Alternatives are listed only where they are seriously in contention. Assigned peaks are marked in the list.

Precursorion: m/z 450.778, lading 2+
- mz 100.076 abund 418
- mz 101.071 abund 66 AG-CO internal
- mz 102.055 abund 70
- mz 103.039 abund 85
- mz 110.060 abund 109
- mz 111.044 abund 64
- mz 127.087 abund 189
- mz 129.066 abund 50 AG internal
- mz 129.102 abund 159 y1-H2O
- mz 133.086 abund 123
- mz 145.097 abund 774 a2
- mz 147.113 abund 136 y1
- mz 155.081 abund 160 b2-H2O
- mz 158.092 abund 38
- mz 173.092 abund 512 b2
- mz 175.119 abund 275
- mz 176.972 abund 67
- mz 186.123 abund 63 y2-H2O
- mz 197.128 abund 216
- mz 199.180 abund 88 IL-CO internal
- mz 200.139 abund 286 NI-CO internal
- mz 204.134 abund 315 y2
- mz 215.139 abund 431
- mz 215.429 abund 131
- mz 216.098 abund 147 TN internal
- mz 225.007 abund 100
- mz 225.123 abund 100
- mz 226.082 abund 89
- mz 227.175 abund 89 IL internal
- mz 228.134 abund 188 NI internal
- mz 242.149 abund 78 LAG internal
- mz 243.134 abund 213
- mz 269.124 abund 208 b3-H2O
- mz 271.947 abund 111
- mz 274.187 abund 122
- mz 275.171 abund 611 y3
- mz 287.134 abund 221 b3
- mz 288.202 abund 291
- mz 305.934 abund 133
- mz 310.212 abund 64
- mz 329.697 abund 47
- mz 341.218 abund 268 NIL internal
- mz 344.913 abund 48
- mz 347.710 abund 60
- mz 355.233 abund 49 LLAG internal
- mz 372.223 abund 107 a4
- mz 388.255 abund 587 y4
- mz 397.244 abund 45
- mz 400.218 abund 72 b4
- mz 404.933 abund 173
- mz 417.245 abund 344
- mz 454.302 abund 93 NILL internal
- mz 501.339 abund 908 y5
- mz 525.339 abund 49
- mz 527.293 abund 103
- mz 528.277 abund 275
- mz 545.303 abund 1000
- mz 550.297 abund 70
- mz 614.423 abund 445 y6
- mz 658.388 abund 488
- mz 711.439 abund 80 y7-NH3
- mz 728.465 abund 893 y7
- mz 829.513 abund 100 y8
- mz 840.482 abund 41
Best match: ATNILLAGK
Match probability: 99%
Not ruled out: n/a
Calculated monoisotopic mass: 899.5440 Da; Bonds covered: 8 of 8; Protein: Adenosylhomocysteinase (ahcY, P74008); Position in protein: 207-215; Organism: Synechocystis sp.

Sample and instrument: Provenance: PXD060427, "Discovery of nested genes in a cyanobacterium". Sample: Synechocystis sp. PCC 6803. Conditions of this sample: strain: PCC 6803 wild type; material: cells; genotype: wild type carrying rhamnose-inducible FLAG-tagged protein plasmid; medium: CD medium, high-density cultivation; time: 24 h after rhamnose induction; extract: anti-FLAG co-immunoprecipitation eluate. The protein sample was treated with trypsin for digestion. Spectra from Q Exactive HF. Charge deconvolution was applied to those fragments whose charge was readable.